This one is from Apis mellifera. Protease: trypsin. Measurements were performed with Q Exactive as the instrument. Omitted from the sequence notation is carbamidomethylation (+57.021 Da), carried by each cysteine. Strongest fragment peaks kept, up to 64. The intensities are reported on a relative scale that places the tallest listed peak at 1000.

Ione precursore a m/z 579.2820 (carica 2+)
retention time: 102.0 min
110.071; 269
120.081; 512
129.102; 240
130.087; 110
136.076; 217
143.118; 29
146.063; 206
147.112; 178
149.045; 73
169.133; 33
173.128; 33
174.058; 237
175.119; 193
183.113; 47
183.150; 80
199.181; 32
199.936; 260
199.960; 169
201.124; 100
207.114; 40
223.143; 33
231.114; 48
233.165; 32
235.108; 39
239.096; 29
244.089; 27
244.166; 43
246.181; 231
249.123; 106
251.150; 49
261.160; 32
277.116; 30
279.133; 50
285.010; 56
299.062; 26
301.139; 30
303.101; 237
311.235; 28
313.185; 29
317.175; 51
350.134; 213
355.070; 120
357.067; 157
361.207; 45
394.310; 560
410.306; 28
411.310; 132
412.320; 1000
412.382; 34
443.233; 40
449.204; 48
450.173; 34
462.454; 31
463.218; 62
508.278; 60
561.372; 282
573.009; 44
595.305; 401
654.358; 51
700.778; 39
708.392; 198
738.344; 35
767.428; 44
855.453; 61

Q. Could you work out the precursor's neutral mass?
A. 1156.549 Da, i.e. (m/z − 1.00728) × 2.

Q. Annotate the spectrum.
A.
  120.081 immonium F
  129.102 y1-H2O
  130.087 y1-NH3
  146.063 a1
  147.112 y1
  174.058 b1
  246.181 y2
  303.101 b2
  350.134 internal-SFD
  361.207 y3
  449.204 internal-SFDV
  450.173 b3
  463.218 internal-LSFD
  508.278 y4
  595.305 y5
  708.392 y6
  855.453 y7

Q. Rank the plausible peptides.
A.
1. (ac)-MEFLSFDVK (99%)